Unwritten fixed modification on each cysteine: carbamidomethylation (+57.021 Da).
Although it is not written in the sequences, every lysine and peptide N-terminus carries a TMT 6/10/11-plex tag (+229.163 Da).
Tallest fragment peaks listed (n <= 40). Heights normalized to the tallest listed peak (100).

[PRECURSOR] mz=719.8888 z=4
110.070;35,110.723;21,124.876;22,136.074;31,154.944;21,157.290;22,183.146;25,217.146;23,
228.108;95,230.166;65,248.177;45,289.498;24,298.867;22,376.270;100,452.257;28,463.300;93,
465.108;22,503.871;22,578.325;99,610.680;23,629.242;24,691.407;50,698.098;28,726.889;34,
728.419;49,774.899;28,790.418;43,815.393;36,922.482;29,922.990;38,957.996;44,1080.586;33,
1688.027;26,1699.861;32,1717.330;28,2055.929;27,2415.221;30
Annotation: {"376.270": "y1 +K", "463.300": "y2 +S", "578.325": "y3 +D", "691.407": "y4 +L", "790.418": "b5", "922.482": "b14 2+", "957.996": "b15 2+ +A", "230.166": "intact tag", "922.990": "b14 2+ iso1"}
Candidates: {"IM[+31.9898]VANIEEVLQRGEALSALDSK": "40%", "anything else": "60%"}
Measured neutral mass: 2875.526 Da

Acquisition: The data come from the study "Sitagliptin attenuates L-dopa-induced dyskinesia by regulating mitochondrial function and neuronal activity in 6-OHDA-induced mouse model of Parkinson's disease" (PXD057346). The sample was obtained from Mus musculus. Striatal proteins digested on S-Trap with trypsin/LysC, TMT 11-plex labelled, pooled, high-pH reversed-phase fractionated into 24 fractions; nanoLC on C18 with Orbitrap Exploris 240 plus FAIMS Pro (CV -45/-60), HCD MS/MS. Sample conditions: run type: fraction series; material: striatum; mixed conditions: vehicle + L-dopa and sitagliptin + L-dopa; fraction: fraction 09. Proteins were subjected to digestion with trypsin. For these measurements the instrument was Orbitrap Exploris 240 and fragmentation was done by HCD.